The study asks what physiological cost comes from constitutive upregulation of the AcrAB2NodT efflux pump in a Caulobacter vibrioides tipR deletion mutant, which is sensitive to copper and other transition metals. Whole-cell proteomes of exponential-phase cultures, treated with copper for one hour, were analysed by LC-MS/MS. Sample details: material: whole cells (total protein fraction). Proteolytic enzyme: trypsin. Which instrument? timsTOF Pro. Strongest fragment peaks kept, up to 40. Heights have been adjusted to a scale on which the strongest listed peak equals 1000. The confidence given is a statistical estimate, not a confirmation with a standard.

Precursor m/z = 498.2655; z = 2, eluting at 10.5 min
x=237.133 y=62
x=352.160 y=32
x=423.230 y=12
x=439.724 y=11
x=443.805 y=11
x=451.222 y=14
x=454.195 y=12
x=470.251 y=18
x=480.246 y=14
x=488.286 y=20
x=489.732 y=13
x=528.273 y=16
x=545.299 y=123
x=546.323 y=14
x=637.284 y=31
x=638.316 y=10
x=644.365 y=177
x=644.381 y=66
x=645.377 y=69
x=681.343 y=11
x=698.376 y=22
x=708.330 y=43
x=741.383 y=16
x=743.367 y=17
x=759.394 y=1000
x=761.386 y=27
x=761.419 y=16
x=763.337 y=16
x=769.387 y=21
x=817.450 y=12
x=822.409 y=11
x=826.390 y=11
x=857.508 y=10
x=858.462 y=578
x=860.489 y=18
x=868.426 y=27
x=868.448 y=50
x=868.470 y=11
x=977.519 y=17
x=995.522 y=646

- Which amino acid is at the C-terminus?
  The residue is arginine (R).

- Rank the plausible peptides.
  {"HVDVGEALR": "secure, 99%"}

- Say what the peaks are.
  {"y4": 488.286, "y5": 545.299, "y6": 644.365, "y7": 759.394, "y8": 858.462, "b2": 237.133, "b3": 352.160, "b4": 451.222, "b6": 637.284, "b7": 708.330, "y5-NH3": 528.273, "y7-H2O": 741.383, "a4": 423.230, "precursor": 995.522}

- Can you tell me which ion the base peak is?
  You are looking at y7 at m/z 759.394, which corresponds to the last 7 residues (DVGEALR), charge 1+.

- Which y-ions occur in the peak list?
  y4, y5, y6, y7 and y8.

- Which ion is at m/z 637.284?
  Identity of m/z 637.284: b6 - the first 6 residues (HVDVGE), charge 1+.